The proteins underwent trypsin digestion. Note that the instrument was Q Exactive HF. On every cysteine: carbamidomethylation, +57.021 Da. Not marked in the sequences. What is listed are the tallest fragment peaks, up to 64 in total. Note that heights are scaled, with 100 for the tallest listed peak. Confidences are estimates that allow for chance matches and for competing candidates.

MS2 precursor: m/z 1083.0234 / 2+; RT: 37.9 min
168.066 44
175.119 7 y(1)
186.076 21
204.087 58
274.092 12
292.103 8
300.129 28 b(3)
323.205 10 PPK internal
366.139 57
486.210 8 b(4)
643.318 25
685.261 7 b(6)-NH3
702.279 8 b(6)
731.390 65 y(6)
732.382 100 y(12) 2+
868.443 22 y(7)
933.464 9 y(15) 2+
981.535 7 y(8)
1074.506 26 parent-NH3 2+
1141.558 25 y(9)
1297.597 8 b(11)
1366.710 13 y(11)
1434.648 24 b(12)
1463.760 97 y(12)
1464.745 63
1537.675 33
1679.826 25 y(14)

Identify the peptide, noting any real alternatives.
1. NGQWSEPPKCLHPCVISR (very strong, 99%)

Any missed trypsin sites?
Missed sites: 1, after K9.

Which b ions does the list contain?
b3, b4, b6, b11 and b12.

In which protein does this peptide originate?
Complement factor H-related protein 1 (CFHR1, Q03591), residues 253 to 270; the same sequence is also encoded elsewhere (other genes: 1).